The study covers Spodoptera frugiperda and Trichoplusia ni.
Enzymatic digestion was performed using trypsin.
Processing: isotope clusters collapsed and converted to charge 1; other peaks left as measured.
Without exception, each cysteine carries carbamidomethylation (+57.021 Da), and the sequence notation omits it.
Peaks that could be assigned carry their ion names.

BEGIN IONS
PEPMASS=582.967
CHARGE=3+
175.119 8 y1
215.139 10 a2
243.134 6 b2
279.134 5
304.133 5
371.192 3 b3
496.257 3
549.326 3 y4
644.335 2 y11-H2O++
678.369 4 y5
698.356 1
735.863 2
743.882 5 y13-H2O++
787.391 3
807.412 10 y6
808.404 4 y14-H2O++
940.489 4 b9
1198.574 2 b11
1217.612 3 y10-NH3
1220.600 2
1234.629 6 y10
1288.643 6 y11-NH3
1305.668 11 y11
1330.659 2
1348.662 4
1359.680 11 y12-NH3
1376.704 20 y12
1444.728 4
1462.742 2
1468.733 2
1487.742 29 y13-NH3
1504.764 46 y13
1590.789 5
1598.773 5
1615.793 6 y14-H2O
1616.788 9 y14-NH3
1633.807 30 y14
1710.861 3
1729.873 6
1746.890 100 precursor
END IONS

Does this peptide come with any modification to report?
None to report.

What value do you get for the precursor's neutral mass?
(m/z − 1.00728) × 3 = 1745.879 Da.

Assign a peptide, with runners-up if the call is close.
LEQAAGVRDEEAFRR, 99%